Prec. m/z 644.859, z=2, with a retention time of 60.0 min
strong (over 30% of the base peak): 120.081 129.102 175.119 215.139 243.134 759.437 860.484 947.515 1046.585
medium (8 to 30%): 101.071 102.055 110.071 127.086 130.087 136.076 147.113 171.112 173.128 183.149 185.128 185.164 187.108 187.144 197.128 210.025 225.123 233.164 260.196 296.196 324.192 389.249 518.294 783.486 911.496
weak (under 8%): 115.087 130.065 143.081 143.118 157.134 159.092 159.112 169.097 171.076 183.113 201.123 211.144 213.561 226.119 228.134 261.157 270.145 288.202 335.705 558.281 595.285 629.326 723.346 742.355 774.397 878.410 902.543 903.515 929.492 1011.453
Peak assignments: y1 +R (175.119) | y2 +I (288.202) | y3 +T (389.249) | y4 +E (518.294) | y6 +LQ (759.437) | y7 +T (860.484) | y8 +S (947.515) | y9 +V (1046.585) | b2 +EL (243.134) | y5-NH3 (629.326) | y8-H2O (929.492) | b2-H2O (225.123) | b3-H2O (324.192) | a1 (102.055) | a2 (215.139) | VS-CO internal (159.112) | VS-H2O internal (169.097) | VS internal (187.108) | imm(Q) (101.071)
Putative peptide: ELVSTLQETIR - secure, 99%
Formula: C55H97N15O20
Calculated mass: 1287.7034 Da
Backbone bonds with an ion: 8 of 10
Order not fixed by the main ion series: E1-L2, L6-Q7

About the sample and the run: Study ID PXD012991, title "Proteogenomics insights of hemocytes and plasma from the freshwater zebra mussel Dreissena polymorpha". Sampled organism(s): Dreissena polymorpha. Protease used: trypsin. What were the spectra measured on? Q Exactive.